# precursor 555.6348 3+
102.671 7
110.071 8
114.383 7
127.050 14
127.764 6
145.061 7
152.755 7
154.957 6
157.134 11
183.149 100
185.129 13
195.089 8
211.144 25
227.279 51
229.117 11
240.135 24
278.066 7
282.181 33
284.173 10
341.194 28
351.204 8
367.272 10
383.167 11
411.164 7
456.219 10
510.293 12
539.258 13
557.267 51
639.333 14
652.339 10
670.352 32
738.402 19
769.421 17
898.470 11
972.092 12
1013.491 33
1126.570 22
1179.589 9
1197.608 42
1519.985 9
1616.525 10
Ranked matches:
1) GSLPIALDEVITDGHK (prob. 99%)
Modified residues: none
Chemical formula: C73H121N19O25
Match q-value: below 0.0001
Precursor neutral mass: 1663.883 Da
Marked peaks: {"284.173": "y(2)", "341.194": "y(3)", "456.219": "y(4)", "557.267": "y(5)", "670.352": "y(6)", "769.421": "y(7)", "898.470": "y(8)", "1013.491": "y(9)", "1126.570": "y(10)", "1197.608": "y(11)", "145.061": "b(2)", "539.258": "y(5)-H2O", "652.339": "y(6)-H2O", "1179.589": "y(11)-H2O", "127.050": "b(2)-H2O", "240.135": "b(3)-H2O", "157.134": "internal IA-CO", "183.149": "internal LP-CO", "185.129": "internal IA", "195.089": "internal GH", "211.144": "internal LP", "229.117": "internal LD", "282.181": "internal PIA", "411.164": "internal TDGH", "510.293": "internal PIALD", "639.333": "internal PIALDE", "110.071": "imm. H"}

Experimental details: Proteins were digested with trypsin. The spectra were recorded with HCD fragmentation.